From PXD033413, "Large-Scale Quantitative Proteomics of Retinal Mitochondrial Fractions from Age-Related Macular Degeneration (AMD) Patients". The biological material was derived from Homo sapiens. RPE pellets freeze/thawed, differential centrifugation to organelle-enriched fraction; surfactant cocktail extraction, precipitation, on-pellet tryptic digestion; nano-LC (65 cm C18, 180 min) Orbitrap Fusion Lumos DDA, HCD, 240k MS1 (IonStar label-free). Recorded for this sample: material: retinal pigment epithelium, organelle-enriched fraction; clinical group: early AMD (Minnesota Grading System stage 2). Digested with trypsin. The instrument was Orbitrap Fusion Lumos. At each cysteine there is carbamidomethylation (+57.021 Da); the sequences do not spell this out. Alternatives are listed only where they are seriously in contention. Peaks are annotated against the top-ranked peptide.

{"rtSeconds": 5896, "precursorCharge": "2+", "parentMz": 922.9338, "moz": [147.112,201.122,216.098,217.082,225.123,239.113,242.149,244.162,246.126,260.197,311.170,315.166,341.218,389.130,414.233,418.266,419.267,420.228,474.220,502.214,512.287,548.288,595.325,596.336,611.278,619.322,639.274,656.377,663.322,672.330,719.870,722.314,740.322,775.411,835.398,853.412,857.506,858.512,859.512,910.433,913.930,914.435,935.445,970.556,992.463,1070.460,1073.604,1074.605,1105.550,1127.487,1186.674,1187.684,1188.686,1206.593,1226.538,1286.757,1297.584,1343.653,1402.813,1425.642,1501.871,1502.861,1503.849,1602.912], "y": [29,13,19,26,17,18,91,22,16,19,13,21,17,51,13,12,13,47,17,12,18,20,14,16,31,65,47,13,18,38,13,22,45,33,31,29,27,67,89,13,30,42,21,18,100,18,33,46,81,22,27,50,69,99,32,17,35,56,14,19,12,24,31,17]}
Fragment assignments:
* 147.112 = y1 +K
* 260.197 = y2 +L
* 420.228 = y3 +C
* 548.288 = y4 +Q
* 619.322 = y5 +A
* 775.411 = y7 +GV
* 935.445 = y8 +C
* 992.463 = y9 +G
* 1105.550 = y10 +L
* 1206.593 = y11 +T
* 1343.653 = y12 +H
* 672.330 = y12++
* 217.082 = b2 +SE
* 389.130 = b4 +GD
* 502.214 = b5 +I
* 639.274 = b6 +H
* 740.322 = b7 +T
* 853.412 = b8 +L
* 910.433 = b9 +G
* 1070.460 = b10 +C
* 1127.487 = b11 +G
* 1226.538 = b12 +V
* 1297.584 = b13 +A
* 1425.642 = b14 +Q
* 663.322 = y12-H2O++
* 719.870 = y13-H2O++
* 722.314 = b7-H2O
* 835.398 = b8-H2O
* 474.220 = a5
* 611.278 = a6
* 913.930 = precursor-H2O++
* 914.435 = precursor-NH3++
* 239.113 = int HT
Candidate: SEGDIHTLGCGVAQCLK
Estimated confidence: very strong
Other contenders: n/a
Modified residues: only the fixed ones
Bond coverage: 14 of 16
Taxon: Homo sapiens
Cleavage: one end was not made by the enzyme
Residues whose order the peaks leave open: S1-E2, G3-D4